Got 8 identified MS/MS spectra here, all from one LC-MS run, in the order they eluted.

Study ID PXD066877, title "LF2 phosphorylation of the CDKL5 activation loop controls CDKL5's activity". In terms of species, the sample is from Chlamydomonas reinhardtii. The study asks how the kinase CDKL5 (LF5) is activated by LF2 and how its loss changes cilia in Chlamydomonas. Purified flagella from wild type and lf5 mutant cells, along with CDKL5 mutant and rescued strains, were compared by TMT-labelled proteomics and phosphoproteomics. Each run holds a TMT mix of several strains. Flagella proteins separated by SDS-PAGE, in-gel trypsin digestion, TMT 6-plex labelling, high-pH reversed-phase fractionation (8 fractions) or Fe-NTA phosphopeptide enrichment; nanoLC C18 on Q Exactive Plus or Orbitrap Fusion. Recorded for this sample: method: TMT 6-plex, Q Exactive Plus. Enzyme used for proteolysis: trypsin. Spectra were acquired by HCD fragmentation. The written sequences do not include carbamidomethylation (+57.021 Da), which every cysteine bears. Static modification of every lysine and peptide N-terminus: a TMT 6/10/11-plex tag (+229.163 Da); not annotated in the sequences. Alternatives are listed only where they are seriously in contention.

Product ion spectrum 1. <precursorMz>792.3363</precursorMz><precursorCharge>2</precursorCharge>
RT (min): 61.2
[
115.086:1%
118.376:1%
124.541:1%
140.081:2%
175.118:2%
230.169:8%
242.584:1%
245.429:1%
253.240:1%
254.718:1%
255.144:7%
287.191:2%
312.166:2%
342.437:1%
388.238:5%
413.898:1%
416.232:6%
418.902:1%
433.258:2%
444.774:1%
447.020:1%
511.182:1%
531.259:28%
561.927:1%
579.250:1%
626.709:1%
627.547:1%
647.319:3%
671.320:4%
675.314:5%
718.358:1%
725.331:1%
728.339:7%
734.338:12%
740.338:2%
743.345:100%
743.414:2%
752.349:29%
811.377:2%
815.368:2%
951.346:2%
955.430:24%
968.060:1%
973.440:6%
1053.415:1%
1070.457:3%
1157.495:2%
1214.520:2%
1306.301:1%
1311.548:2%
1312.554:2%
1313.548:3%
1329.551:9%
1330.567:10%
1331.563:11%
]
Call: GEDGSAS(ph)GGGGGGGPR
Match confidence: almost certain, 98%
Calculated mass: 1582.6576 Da | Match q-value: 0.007 | Protein's organism: Chlamydomonas reinhardtii | Residues whose order the peaks leave open: G4-S5, A6-S7, G8-P15
Explained peaks: y1 175.118 | intact tag 230.169 | y2-NH3 255.144 | b1 287.191 | y3-NH3 312.166 | a2 388.238 | b2 416.232 | b3 531.259 | a5 647.319 | y9 671.320 | b5 675.314 | b6-H2O 728.339 | y10-H3PO4 740.338 | precursor-H3PO4++ 743.345 | y11-H3PO4 811.377 | b7-H3PO4 815.368 | y13-H3PO4 955.430 | y13 1053.415 | y14-H3PO4 1070.457 | b13-H3PO4 1157.495 | b14-H3PO4 1214.520

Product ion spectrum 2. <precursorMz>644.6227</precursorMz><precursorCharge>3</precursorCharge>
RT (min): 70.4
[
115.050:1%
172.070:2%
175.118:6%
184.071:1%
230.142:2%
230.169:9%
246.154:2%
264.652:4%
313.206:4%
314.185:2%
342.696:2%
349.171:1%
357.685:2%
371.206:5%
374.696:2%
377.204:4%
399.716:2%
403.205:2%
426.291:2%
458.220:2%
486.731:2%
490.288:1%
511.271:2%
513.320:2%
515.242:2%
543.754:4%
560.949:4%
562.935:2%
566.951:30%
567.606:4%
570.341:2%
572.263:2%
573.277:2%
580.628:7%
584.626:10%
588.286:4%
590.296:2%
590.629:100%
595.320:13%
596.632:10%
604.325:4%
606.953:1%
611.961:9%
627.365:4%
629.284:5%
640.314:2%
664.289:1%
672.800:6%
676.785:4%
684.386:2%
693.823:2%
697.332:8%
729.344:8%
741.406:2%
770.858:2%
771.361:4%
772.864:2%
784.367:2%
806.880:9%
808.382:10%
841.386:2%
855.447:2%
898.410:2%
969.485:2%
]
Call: M(ox)LSGGGGGGGGSGES(ph)GRRA
Match confidence: highly likely, 85%
Not ruled out: M(ox)LSGGGGGGGGS(ph)GESGRRA [less likely, 10%]
Calculated mass: 1930.8519 Da | Protein's organism: Chlamydomonas reinhardtii | Residues whose order the peaks leave open: S3-S15, G16-R17, R18-A19
Explained peaks for the leading candidate: y4++ 230.142 | intact tag 230.169 | y2 246.154 | y5-H3PO4++ 264.652 | y7-H3PO4++ 357.685 | b1 377.204 | b2-CH4SO 426.291 | y10-H3PO4++ 458.220 | y11-H3PO4++ 486.731 | b2 490.288 | b3-CH4SO 513.320 | y12-H3PO4++ 515.242 | y13-H3PO4++ 543.754 | b4-CH4SO 570.341 | y14-H3PO4++ 572.263 | precursor-H3PO4+++ 611.961 | b5-CH4SO 627.365 | y16-H3PO4++ 629.284 | y17-H3PO4++ 672.800 | b6-CH4SO 684.386 | y18-H3PO4++ 729.344 | b7-CH4SO 741.406 | b9-CH4SO 855.447

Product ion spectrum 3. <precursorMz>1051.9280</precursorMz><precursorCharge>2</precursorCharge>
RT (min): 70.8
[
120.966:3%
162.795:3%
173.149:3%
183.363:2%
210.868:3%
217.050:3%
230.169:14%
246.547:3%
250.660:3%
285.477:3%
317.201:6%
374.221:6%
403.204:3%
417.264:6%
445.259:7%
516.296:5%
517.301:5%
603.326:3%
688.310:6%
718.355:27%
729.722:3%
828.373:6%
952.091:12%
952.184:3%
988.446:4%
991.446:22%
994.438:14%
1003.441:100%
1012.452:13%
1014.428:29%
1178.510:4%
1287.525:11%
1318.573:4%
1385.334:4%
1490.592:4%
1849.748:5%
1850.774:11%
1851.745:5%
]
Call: SGAASDASDGEAS(ph)GGGGGGGGGR
Match confidence: highly likely, 90%
Calculated mass: 2101.8501 Da | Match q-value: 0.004 | Protein's organism: Chlamydomonas reinhardtii | Residues whose order the peaks leave open: A7-D9, G10-S13, G19-R23
Explained peaks: intact tag 230.169 | b1 317.201 | b2 374.221 | y5 403.204 | a3 417.264 | b3 445.259 | b4 516.296 | b5 603.326 | y10 688.310 | b6 718.355 | y12-H3PO4 828.373 | b9 991.446 | y14-H3PO4 1014.428 | y17-H3PO4 1287.525

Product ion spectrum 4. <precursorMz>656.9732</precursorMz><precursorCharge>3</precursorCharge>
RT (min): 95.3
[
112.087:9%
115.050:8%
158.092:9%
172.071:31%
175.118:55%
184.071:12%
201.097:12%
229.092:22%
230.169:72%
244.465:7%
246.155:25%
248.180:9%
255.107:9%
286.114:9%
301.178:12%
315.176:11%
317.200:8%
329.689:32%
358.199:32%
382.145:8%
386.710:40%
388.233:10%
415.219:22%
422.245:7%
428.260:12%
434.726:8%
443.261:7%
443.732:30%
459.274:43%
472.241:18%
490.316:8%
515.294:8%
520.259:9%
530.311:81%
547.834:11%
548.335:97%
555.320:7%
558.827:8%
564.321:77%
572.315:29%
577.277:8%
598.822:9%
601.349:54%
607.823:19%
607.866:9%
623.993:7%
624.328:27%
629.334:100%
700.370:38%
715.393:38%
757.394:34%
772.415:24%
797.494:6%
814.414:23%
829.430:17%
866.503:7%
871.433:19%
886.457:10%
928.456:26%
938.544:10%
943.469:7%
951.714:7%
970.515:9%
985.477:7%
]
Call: SAAAAGGGGGGGGGGAGGSLS(ph)AR
Match confidence: highly likely, 90%
Not ruled out: SAAAAGGGGGGGGGGAGGS(ph)LSAR [less likely, 10%]
Calculated mass: 1967.9013 Da | Protein's organism: Chlamydomonas reinhardtii | Residues whose order the peaks leave open: G12-S21
Explained peaks for the leading candidate: imm R-NH3 112.087 | internal GG 115.050 | y1-NH3 158.092 | internal GGG 172.071 | y1 175.118 | internal GGGG 229.092 | intact tag 230.169 | y2 246.155 | y4-NH3++ 255.107 | y3-H3PO4 315.176 | b1 317.200 | b2 388.233 | y4-H3PO4 428.260 | b3 459.274 | y5-H3PO4 515.294 | b4 530.311 | y6-H3PO4 572.315 | b5 601.349 | y7-H3PO4 629.334 | y8-H3PO4 700.370 | b7 715.393 | y9-H3PO4 757.394 | b8 772.415 | y10-H3PO4 814.414 | b9 829.430 | y11-H3PO4 871.433 | b10 886.457 | y12-H3PO4 928.456 | b11 943.469 | y13-H3PO4 985.477

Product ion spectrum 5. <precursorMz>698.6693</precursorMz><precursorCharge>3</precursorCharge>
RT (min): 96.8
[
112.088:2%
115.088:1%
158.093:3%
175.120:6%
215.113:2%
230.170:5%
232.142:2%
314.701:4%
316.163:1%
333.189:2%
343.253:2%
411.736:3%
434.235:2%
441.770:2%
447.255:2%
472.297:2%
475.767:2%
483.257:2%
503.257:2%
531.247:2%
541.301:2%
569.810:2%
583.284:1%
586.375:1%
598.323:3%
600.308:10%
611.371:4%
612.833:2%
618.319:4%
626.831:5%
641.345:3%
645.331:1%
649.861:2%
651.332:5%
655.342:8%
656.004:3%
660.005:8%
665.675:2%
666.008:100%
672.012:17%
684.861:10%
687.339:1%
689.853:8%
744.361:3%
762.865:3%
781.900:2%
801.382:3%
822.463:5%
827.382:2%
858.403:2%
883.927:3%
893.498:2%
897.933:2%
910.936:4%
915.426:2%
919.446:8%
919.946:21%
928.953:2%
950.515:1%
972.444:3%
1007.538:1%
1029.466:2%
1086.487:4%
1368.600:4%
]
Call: LERPGGAGGGGGGGS(ph)PSTTGR
Match confidence: almost certain, 98%
Calculated mass: 2092.9854 Da | Protein's organism: Chlamydomonas reinhardtii | Residues whose order the peaks leave open: P4-G10, P16-S17
Explained peaks: imm R-NH3 112.088 | y1-NH3 158.093 | y1 175.120 | y2-NH3 215.113 | intact tag 230.170 | y2 232.142 | b3++ 314.701 | y3-NH3 316.163 | y3 333.189 | b1 343.253 | b6-NH3++ 411.736 | y4 434.235 | b7-NH3++ 447.255 | b2 472.297 | b8-NH3++ 475.767 | y5-H2O 503.257 | b10++ 541.301 | b11++ 569.810 | b12++ 598.323 | y6-H2O 600.308 | b3-NH3 611.371 | y6 618.319 | b13++ 626.831 | b14++ 655.342 | precursor-H3PO4+++ 666.008 | y7-H3PO4 687.339 | b15-H3PO4++ 689.853 | y8-H3PO4 744.361 | y19-H3PO4++ 762.865 | b17-H3PO4++ 781.900 | y9-H3PO4 801.382 | b6-NH3 822.463 | y20-H3PO4++ 827.382 | y10-H3PO4 858.403 | b7-NH3 893.498 | y11-H3PO4 915.426 | b8-NH3 950.515 | y12-H3PO4 972.444 | b9-NH3 1007.538 | y13-H3PO4 1029.466 | y14-H3PO4 1086.487

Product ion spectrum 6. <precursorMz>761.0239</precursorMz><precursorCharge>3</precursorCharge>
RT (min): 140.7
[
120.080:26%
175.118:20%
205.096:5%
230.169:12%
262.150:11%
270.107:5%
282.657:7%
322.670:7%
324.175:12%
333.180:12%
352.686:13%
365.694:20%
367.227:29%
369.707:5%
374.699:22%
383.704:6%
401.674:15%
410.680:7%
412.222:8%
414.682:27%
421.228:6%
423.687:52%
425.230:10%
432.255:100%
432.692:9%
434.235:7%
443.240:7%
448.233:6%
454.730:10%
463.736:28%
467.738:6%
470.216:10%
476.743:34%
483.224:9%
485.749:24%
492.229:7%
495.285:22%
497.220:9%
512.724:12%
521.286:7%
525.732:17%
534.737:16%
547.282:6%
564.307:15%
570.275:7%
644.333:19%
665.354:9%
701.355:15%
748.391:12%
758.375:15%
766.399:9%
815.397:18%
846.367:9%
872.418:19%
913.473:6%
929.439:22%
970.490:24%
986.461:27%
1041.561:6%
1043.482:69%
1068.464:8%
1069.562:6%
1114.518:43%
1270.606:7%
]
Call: HQS(ph)TTFGVAGGGGGGGPDGLSR
Match confidence: highly likely, 95%
Calculated mass: 2280.0487 Da | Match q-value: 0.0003 | Protein's organism: Chlamydomonas reinhardtii | Residues whose order the peaks leave open: S3-T5, G19-L20
Explained peaks: imm F 120.080 | y1 175.118 | internal FG 205.096 | intact tag 230.169 | y2 262.150 | internal GPD 270.107 | b3-H3PO4++ 282.657 | y6++ 322.670 | b4-H3PO4++ 333.180 | b1 367.227 | b5-H3PO4++ 383.704 | b5-H2O++ 423.687 | y4 432.255 | b5++ 432.692 | b7-H3PO4++ 485.749 | b2 495.285 | b6-H2O++ 497.220 | b7-H2O++ 525.732 | b7++ 534.737 | y5 547.282 | b3-H3PO4 564.307 | y6 644.333 | b4-H3PO4 665.354 | y7 701.355 | y8 758.375 | b5-H3PO4 766.399 | y9 815.397 | b5-H2O 846.367 | y10 872.418 | b6-H3PO4 913.473 | y11 929.439 | b7-H3PO4 970.490 | y12 986.461 | y13 1043.482 | b7 1068.464 | b8-H3PO4 1069.562 | y14 1114.518 | y16 1270.606

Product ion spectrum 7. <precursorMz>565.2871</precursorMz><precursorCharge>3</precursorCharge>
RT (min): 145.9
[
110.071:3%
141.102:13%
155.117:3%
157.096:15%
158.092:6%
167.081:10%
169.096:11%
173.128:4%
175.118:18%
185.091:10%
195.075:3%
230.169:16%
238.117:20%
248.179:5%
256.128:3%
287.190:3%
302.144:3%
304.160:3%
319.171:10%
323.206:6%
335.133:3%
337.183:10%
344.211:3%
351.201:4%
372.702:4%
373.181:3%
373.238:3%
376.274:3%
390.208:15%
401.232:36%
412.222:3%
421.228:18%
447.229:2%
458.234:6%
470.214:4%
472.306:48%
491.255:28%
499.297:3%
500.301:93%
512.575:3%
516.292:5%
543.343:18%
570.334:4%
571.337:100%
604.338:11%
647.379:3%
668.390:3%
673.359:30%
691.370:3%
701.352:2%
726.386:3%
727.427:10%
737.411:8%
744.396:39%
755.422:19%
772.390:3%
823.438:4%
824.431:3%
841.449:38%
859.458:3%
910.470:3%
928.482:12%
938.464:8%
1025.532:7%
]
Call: GGGVAPSPAS(ph)LTAGSR
Match confidence: almost certain, 99%
Calculated mass: 1692.8399 Da | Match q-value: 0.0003 | Protein's organism: Chlamydomonas reinhardtii | Residues whose order the peaks leave open: P8-S10, G14-S15
Explained peaks: internal AP-CO 141.102 | internal GV 157.096 | y1-NH3 158.092 | internal PS-H2O 167.081 | internal AP 169.096 | y1 175.118 | internal PS 185.091 | intact tag 230.169 | internal APS-H2O 238.117 | internal APS 256.128 | b1 287.190 | y3-NH3 302.144 | y3 319.171 | y7-H3PO4++ 337.183 | b2 344.211 | y8-H3PO4++ 372.702 | y4-NH3 373.181 | a3 373.238 | y4 390.208 | b3 401.232 | y9-H3PO4++ 421.228 | y9++ 470.214 | a4 472.306 | y5 491.255 | b4 500.301 | a5 543.343 | b5 571.337 | y6 604.338 | b6 668.390 | y7-H3PO4 673.359 | a7 727.427 | b7-H2O 737.411 | y8-H3PO4 744.396 | b7 755.422 | y9-H3PO4 841.449 | y10-H3PO4 928.482 | y11-H3PO4 1025.532

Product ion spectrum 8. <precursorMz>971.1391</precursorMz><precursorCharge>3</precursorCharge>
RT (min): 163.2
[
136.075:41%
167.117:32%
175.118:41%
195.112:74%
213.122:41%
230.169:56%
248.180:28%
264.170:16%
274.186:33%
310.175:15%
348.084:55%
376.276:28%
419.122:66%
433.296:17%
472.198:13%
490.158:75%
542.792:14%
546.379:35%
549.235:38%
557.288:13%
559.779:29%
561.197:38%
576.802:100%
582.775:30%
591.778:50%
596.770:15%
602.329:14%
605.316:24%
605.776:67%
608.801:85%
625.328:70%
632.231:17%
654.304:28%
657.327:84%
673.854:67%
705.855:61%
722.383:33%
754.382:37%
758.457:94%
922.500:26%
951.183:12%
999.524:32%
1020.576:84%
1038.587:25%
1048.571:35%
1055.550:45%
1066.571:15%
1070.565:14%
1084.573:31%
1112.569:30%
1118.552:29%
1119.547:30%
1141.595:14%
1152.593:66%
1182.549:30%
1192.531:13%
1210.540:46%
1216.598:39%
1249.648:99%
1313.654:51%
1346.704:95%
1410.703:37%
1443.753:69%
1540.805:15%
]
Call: RM(ox)S(ph)GEGPGLPPPPPPPASM(ox)GVASEVR
Match confidence: highly likely, 90%
Calculated mass: 2910.3972 Da | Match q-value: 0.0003 | Protein's organism: Chlamydomonas reinhardtii | Residues whose order the peaks leave open: R1-G6, P7-G8, P16-E24
Explained peaks: y1 175.118 | intact tag 230.169 | y2 274.186 | b6++ 472.198 | b8++ 549.235 | y12-CH4SO++ 576.802 | b9-H2O++ 596.770 | b3-H3PO4 602.329 | b10-H3PO4++ 605.316 | b9++ 605.776 | y12++ 608.801 | y13-CH4SO++ 625.328 | b10++ 654.304 | y13++ 657.327 | y14-CH4SO++ 673.854 | y14++ 705.855 | y15-CH4SO++ 722.383 | y15++ 754.382 | y11-CH4SO 1055.550 | b9-H3PO4 1112.569 | y11 1119.547 | y12-CH4SO 1152.593 | a9 1182.549 | b9-H2O 1192.531 | b9 1210.540 | y12 1216.598 | y13-CH4SO 1249.648 | y13 1313.654 | y14-CH4SO 1346.704 | y14 1410.703 | y15-CH4SO 1443.753 | y16-CH4SO 1540.805